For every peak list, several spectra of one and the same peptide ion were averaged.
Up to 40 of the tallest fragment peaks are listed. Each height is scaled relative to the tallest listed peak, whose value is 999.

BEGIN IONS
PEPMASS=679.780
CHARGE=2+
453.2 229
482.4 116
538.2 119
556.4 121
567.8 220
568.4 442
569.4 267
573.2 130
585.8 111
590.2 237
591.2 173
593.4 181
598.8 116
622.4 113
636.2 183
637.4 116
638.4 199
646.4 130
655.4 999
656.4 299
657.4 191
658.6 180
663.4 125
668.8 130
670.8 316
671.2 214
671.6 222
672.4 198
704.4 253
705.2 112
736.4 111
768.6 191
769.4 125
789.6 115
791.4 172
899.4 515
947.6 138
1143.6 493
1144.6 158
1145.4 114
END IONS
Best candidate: SQEDMISDYDR
P(correct): 99%
Close rivals: none
Modifications: none; Molecular formula: C54H83N15O24S; Matched intensity: 51%; Protein's organism: Danio rerio; Order not shown by the fragments: S1-Q2, E3-D4, Y9-R11
Matched peaks:
y3: 453.2
y4: 568.4
y5: 655.4
y6: 768.6
y7: 899.4
y9: 1143.6
b6: 704.4
b7: 791.4
y5-NH3: 638.4
b5-H2O: 573.2
parent-H2O²⁺: 670.8
y5 isotope: 656.4
y9 isotope: 1144.6

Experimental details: Organism(s): Danio rerio. Fragmentation was carried out by CID. Expect fragment mass errors of up to 0.5 m/z.